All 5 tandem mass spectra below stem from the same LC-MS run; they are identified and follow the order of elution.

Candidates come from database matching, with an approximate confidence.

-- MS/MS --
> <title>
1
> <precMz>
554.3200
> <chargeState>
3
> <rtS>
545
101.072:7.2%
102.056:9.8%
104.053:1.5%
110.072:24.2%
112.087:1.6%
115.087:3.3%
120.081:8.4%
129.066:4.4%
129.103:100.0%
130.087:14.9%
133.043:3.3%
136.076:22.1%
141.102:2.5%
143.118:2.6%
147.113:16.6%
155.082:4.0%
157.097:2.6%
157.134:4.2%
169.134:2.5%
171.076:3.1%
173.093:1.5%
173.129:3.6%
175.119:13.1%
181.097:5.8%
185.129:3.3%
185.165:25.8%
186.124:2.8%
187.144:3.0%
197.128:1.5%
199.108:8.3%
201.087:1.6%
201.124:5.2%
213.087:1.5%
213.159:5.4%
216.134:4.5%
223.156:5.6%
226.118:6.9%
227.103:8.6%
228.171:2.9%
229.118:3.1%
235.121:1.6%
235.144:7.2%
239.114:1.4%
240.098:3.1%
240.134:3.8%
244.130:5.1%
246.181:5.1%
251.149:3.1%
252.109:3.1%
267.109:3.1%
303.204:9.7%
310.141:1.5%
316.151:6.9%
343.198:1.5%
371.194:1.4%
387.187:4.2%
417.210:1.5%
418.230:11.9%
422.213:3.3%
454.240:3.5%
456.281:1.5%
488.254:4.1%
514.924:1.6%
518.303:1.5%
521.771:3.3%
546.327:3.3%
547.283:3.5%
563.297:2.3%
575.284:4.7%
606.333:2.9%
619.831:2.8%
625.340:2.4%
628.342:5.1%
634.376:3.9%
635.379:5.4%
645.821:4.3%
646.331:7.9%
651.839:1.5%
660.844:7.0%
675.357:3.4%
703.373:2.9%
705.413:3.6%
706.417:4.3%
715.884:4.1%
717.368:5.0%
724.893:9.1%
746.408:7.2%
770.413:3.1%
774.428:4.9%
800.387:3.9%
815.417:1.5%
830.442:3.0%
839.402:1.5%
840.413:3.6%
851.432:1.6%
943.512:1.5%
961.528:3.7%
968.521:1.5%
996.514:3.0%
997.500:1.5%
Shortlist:
1. IVKDLMSKAEKN(deam)GVK - fairly high, 90%
Monoisotopic mass: 1659.9229 Da | Mass error: +9.2 ppm | Matched intensity: 45% | Species: Homo sapiens | Observed mass: 1659.938 Da
Interpreted peaks: 129.103: y1-H2O+; 185.165: a2+; 147.113: y1+; 130.087: y1-NH3+; 418.230: y4+; 102.056: imm(E); 303.204: y3+; 724.893: y13++; 746.408: y7+; 660.844: y12++; 213.159: b2+; 246.181: y2+; 774.428: y14++; 715.884: y13-H2O++; 488.254: int. KDLM; 961.528: y9+; 675.357: y6+; 546.327: y5+; 770.413: b7-NH3+; 228.171: y2-H2O+; 104.053: imm(M); 651.839: y12-H2O++; 943.512: y9-H2O+; 343.198: int. VKD; 456.281: b4+

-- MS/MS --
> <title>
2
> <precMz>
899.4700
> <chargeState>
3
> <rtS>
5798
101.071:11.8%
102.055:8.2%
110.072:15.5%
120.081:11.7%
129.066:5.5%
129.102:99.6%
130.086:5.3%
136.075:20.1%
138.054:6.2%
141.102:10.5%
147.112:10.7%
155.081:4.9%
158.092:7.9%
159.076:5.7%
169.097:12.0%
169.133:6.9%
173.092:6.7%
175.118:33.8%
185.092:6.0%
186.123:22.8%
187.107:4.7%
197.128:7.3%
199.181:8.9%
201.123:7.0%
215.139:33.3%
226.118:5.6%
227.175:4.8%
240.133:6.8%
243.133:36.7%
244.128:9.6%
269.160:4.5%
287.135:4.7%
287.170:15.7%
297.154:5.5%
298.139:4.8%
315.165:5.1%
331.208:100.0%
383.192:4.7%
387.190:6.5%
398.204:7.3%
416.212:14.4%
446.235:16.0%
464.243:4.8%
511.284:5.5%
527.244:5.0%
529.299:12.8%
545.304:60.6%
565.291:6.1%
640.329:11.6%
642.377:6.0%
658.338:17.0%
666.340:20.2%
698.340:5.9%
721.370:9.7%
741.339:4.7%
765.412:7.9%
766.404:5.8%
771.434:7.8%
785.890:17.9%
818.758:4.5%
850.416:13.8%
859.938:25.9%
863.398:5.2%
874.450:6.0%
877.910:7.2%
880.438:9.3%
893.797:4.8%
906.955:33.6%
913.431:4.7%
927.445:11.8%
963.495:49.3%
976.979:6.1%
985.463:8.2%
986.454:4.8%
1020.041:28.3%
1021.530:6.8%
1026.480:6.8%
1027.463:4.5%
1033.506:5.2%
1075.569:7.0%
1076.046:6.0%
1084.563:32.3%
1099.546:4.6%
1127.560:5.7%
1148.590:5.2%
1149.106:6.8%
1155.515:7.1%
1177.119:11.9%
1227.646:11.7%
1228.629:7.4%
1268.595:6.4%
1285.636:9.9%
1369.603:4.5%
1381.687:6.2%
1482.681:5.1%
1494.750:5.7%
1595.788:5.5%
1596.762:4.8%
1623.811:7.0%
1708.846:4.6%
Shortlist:
1. LETGKEIIIEERPGQELTDVN(deam)GVR - fairly high, 90%
Monoisotopic mass: 2695.4028 Da | Mass error: -5.4 ppm | Matched intensity: 56% | Species: Homo sapiens | Observed mass: 2695.388 Da
Interpreted peaks: 331.208: y3+; 545.304: y5+; 963.495: y17++; 243.133: b2+; 175.118: y1+; 906.955: y16++; 215.139: a2+; 1084.563: y19++; 1020.041: y18++; 186.123: int. GK; 785.890: y14++; 658.338: b6+; 446.235: y4+; 287.170: int. TGK; 416.212: int. ETGK; 850.416: y15++; 529.299: b5+; 1177.119: y21++; 101.071: imm(Q); 1227.646: y22++; 640.329: b6-H2O+; 1285.636: y12+; 721.370: y13++; 199.181: int. II-CO; 102.055: imm(E); 158.092: y1-NH3+; 1075.569: y19-H2O++; 1268.595: y12-NH3+; 874.450: y8+; 1076.046: y19-NH3++; 159.076: int. TG; 297.154: int. GKE-H2O; 511.284: b5-H2O+; 315.165: int. GKE; 155.081: int. PG; 227.175: int. II; 893.797: precursor-NH3+++; 383.192: b4-H2O+; 269.160: int. TGK-H2O

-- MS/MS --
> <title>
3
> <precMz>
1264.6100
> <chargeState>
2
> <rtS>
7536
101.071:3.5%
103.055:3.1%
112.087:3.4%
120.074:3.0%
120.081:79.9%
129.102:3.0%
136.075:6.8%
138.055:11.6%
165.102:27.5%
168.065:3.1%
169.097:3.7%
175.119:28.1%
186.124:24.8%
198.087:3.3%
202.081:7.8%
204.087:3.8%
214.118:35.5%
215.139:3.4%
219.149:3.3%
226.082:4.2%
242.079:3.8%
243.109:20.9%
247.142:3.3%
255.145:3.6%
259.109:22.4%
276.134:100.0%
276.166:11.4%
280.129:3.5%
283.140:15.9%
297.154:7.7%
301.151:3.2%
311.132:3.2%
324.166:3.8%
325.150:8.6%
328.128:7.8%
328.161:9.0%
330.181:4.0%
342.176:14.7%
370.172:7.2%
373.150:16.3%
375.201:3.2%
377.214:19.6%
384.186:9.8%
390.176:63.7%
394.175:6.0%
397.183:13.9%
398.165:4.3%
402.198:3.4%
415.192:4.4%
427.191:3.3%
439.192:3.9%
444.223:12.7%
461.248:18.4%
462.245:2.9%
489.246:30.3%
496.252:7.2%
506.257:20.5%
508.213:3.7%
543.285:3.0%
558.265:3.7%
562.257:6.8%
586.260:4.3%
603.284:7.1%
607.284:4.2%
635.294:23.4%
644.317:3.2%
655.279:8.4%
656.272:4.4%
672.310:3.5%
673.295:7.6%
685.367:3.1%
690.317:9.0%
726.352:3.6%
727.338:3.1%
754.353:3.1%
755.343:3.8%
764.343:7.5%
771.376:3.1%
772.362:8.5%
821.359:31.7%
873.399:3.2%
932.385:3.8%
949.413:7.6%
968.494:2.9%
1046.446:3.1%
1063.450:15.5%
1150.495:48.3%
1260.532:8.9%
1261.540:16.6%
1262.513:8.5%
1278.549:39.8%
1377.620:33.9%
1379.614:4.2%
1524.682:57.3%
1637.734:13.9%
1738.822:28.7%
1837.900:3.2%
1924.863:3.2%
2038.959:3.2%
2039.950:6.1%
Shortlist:
1. FQNVNSVTIFVQSNQGEEETTR as its M+1 isotope - fairly high, 90%
Monoisotopic mass: 2526.1987 Da | Matched intensity: 78% | Species: Homo sapiens | Observed mass: 2527.205 Da (M+1 peak)
Interpreted peaks: 276.134: b2+; 120.081: imm(F); 390.176: b3+; 1524.682: y13+; 1150.495: y10+; 1278.549: y11+; 214.118: int. NV; 1377.620: y12+; 821.359: y7+; 489.246: b4+; 1738.822: y15+; 175.119: y1+; 186.124: int. NV-CO; 635.294: y5+; 259.109: b2-NH3+; 243.109: int. QN; 506.257: y4+; 377.214: y3+; 461.248: a4+; 1261.540: y11-NH3+; 373.150: b3-NH3+; 283.140: int. VNS-H2O; 1063.450: y9+; 342.176: int. QNV; 276.166: y2+; 690.317: b6+; 328.161: int. NVN; 1260.532: y11-H2O+; 772.362: b7-NH3+; 202.081: int. NS; 673.295: b6-NH3+; 949.413: y8+; 764.343: y6+; 603.284: b5+; 2039.950: y18+ isotope; 415.192: int. NVNS; 586.260: b5-NH3+; 932.385: y8-NH3+; 672.310: b6-H2O+; 101.071: imm(Q); 402.198: int. NSVT; 215.139: int. TI; 112.087: imm(R-NH3); 219.149: int. FV-CO; 247.142: int. FV; 873.399: b8-NH3+; 2038.959: y18+; 301.151: int. VNS; 1837.900: y16+; 375.201: int. FVQ; 771.376: b7-H2O+; 1046.446: y9-NH3+

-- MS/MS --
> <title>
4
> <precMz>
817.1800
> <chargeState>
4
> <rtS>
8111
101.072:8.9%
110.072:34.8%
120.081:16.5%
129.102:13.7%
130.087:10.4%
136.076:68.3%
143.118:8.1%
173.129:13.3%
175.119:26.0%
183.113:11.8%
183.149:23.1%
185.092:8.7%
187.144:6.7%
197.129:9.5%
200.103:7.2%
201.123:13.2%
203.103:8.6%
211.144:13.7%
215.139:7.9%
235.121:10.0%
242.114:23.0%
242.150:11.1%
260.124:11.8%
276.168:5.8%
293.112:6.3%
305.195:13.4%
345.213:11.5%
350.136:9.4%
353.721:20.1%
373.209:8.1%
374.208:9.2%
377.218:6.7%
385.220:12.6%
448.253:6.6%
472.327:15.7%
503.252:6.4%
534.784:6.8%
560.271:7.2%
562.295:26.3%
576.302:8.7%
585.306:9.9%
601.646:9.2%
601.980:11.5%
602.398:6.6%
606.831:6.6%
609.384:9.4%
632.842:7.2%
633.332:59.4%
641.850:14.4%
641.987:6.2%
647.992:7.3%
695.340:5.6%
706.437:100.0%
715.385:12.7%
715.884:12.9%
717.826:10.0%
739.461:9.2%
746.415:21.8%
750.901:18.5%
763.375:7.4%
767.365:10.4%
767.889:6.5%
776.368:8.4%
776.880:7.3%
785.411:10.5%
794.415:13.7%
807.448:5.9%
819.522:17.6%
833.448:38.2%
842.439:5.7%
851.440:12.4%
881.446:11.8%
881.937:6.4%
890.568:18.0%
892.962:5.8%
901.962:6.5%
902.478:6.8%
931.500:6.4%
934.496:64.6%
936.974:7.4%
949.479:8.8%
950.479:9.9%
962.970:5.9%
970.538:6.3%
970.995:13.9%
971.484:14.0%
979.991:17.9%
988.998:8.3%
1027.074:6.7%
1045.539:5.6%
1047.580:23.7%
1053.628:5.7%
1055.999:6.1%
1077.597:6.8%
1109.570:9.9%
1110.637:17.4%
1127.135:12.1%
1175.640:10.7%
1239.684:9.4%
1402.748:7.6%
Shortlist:
1. RLDKFAAEHTIFASNTSSLQITSIANATTR as its M+1 isotope - fairly high, 90%
Monoisotopic mass: 3263.6899 Da | Matched intensity: 50% | Species: Homo sapiens | Observed mass: 3264.691 Da (M+1 peak)
Interpreted peaks: 934.496: y9+; 633.332: y6+; 833.448: y8+; 110.072: imm(H); 562.295: y5+; 175.119: y1+; 1047.580: y10+; 746.415: y7+; 750.901: b13++; 979.991: b18-H2O++; 120.081: imm(F); 641.850: b11++; 794.415: b14++; 173.129: int. SL-CO; 201.123: int. SL; 715.884: b12++ isotope; 715.385: b12++; 385.220: b3+; 851.440: b15++; 183.113: int. SL-H2O; 601.980: b16+++ isotope; 242.150: int. LQ; 1175.640: y11+; 785.411: b14-H2O++; 1109.570: b20++; 585.306: b10++; 197.129: int. TI-H2O; 601.646: b16+++; 101.072: imm(Q); 185.092: int. TT-H2O; 576.302: b10-H2O++; 203.103: int. TT; 988.998: b18++; 373.209: int. TSIA; 215.139: int. TI; 936.974: b17-NH3++; 632.842: b11-H2O++; 534.784: b9++; 187.144: int. TI-CO; 377.218: y3+; 448.253: y4+; 901.962: b16++; 931.500: b8+; 276.168: y2+; 892.962: b16-H2O++; 842.439: b15-H2O++; 1045.539: b19++

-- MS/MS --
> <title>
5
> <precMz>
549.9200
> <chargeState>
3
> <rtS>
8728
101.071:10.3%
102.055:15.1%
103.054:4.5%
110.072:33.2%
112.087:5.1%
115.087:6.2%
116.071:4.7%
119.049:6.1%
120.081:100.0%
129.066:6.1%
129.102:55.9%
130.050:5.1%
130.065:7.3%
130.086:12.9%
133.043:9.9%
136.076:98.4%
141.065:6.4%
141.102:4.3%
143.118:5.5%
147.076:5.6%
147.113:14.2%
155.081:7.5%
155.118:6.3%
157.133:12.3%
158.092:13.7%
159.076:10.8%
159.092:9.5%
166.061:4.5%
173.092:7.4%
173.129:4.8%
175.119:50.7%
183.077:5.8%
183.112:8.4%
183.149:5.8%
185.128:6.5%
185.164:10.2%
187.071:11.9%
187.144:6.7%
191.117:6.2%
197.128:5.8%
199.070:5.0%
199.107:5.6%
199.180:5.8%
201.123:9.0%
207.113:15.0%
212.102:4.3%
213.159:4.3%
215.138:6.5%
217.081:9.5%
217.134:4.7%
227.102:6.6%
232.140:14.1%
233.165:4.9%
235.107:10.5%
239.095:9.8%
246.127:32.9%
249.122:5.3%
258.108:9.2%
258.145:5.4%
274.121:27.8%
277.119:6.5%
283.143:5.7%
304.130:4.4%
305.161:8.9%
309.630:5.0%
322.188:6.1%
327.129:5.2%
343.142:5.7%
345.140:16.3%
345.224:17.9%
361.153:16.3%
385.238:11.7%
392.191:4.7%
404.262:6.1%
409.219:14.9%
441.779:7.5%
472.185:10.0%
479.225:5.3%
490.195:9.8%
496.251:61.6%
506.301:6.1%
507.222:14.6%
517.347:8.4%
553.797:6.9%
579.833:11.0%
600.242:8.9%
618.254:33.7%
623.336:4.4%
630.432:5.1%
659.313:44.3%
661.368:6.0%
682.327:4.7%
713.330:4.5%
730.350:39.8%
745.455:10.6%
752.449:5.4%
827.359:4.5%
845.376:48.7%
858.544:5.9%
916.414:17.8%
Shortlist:
1. C(cam)LSEQIADAYSSFR as its M+1 isotope - fairly high, 90%
Monoisotopic mass: 1645.7406 Da | Matched intensity: 64% | Species: Homo sapiens | Observed mass: 1646.738 Da (M+1 peak)
Interpreted peaks: 120.081: imm(F); 136.076: imm(Y); 496.251: y4+; 175.119: y1+; 845.376: y7+; 659.313: y5+; 730.350: y6+; 618.254: b5+; 246.127: a2+; 274.121: b2+; 916.414: y8+; 345.140: int. SEQ; 361.153: b3+; 102.055: imm(E); 207.113: int. AY-CO; 409.219: y3+; 158.092: y1-NH3+; 157.133: int. IA-CO; 187.071: int. AD; 159.076: int. AD-CO; 235.107: int. AY; 101.071: imm(Q); 472.185: b4-H2O+; 133.043: a1+; 490.195: b4+; 217.081: int. SE; 258.108: int. EQ; 201.123: int. LS; 600.242: b5-H2O+; 305.161: y2-NH3+; 183.112: int. LS-H2O; 185.128: int. IA; 322.188: y2+; 343.142: b3-H2O+; 479.225: y4-NH3+; 327.129: int. SEQ-H2O; 112.087: imm(R-NH3); 199.070: int. SE-H2O; 173.129: int. LS-CO; 392.191: y3-NH3+; 713.330: b6-H2O+; 827.359: y7-H2O+

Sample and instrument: Sample source (organism): Homo sapiens. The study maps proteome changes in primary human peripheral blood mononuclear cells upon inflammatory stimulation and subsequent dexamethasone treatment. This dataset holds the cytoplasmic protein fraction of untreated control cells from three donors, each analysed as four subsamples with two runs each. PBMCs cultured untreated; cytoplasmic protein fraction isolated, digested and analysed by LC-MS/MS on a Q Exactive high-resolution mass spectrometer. Peptides were produced with trypsin as the protease. Tandem mass spectra were obtained by HCD.